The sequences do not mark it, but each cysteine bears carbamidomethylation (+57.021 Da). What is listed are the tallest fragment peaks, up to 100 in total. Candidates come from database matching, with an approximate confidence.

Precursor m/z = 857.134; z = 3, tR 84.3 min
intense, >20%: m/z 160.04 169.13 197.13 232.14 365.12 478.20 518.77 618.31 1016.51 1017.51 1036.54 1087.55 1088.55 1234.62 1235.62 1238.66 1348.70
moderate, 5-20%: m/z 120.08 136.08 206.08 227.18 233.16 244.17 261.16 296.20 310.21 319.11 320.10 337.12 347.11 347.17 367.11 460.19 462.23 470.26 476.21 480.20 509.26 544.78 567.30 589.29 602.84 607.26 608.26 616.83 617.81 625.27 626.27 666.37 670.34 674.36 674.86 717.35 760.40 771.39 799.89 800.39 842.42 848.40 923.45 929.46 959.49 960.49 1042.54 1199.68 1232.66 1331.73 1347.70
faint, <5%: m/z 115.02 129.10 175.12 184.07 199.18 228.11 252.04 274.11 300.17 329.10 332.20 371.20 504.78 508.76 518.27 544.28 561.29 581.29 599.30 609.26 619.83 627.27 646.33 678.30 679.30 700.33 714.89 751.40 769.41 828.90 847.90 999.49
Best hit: LIHVCHYLPVVPVLSATAEPEPK, very high
Modifications: only the fixed ones | Molecular formula: C119H189N29O32S | Intensity explained: 22% | Backbone bonds with an ion: 16 of 22 | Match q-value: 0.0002 | From protein: Trehalose 6-phosphate phosphatase (A0A0F7SS07) | Protein positions: 44-66 | Species: Phaffia rhodozyma | Order not fixed by the main ion series: H3-H6, P20-E21, P22-K23
Annotation:
129.10 y1-H2O
136.08 imm Y
199.18 a2
227.18 b2
244.17 y2
296.20 int PVV
310.21 int LPV
462.23 b7^2
470.26 y4
518.77 b8^2
567.30 b9^2
581.29 y5-H2O
599.30 y5
616.83 b10^2
619.83 y12^2
666.37 b11^2
670.34 y6
714.89 b12^2
760.40 b6
771.39 y7
842.42 y8
923.45 b7
929.46 y9
1036.54 b8
1042.54 y10
1232.66 b10
1238.66 y12
1331.73 b11

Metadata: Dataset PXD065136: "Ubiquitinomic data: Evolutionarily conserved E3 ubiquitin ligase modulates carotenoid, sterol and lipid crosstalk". Sample organism: Phaffia rhodozyma. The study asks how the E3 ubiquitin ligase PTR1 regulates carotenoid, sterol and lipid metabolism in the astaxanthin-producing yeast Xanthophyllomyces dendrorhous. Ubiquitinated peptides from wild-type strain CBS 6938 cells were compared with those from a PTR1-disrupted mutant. The sample: strain: CBS 6938; material: cells; time: 12 h culture; extract: K-ε-GG ubiquitin remnant peptide enrichment. The sample was digested using trypsin. Instrument = Q Exactive HF-X; fragmentation = HCD.